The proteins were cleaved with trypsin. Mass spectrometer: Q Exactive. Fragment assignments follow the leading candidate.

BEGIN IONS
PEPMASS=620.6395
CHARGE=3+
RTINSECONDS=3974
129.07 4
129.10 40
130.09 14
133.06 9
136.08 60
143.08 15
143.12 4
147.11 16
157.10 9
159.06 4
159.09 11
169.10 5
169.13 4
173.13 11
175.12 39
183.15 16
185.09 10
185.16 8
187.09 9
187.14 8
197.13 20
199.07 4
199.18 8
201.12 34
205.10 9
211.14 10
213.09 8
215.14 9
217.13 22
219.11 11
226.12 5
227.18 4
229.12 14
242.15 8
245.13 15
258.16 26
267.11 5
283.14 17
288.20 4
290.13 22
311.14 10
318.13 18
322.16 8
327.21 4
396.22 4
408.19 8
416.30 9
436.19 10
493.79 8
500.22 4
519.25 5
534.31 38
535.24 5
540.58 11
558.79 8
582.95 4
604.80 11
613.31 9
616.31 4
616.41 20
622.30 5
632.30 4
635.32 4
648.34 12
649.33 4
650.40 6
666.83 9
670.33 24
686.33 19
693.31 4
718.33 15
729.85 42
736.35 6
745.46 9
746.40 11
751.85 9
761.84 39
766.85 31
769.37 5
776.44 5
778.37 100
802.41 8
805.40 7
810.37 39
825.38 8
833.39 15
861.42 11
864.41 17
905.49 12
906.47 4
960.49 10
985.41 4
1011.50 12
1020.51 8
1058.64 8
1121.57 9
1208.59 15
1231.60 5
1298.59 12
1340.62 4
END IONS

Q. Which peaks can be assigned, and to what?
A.
* 175.12 = y1
* 416.30 = y3
* 616.41 = y5
* 745.46 = y6
* 905.49 = y7
* 1020.51 = y8
* 1121.57 = y9
* 1208.59 = y10
* 604.80 = y10++
* 751.85 = y12++
* 825.38 = y13++
* 582.95 = y14+++
* 211.14 = b2
* 183.15 = a2
* 136.08 = immonium Y

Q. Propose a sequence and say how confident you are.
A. IPFYMSTDC[+57.0215]ESLLKR
Conf.: very high, 99%